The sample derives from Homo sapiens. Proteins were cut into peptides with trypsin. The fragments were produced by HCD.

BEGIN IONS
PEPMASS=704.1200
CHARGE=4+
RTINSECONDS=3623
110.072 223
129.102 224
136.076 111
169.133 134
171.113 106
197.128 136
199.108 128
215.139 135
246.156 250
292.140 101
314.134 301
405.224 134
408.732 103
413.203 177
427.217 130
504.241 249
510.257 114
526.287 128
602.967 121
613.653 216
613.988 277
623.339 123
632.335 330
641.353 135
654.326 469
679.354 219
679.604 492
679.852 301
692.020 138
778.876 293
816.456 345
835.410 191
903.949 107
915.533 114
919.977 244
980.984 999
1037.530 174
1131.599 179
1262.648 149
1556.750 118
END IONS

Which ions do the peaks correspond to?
{"110.07": "imm. H", "136.08": "imm. Y", "169.13": "a2", "171.11": "int(PT-CO)", "197.13": "b2", "199.11": "int(PT)", "215.14": "int(LT)", "246.16": "y2", "292.14": "int(PGH)", "314.13": "int(PTD)", "405.22": "int(LPGH)", "408.73": "y7^2+", "413.20": "b4", "427.22": "int(PTDL)", "504.24": "y4", "526.29": "b5", "602.97": "y15^3+", "632.34": "y5", "641.35": "int(PTDLTL)", "654.33": "y17^3+", "679.35": "y24^4+", "679.60": "y24^4+ iso1", "679.85": "y24^4+ iso2", "692.02": "y18^3+", "778.88": "y13^2+", "816.46": "y7", "835.41": "y14^2+", "903.95": "y15^2+", "915.53": "y8", "980.98": "y17^2+", "1037.53": "y18^2+", "1131.60": "y10", "1262.65": "y11", "1556.75": "y13"}

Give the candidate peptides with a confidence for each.
VPTDLTLLPGHLYMMSEVLAKEEAR 99%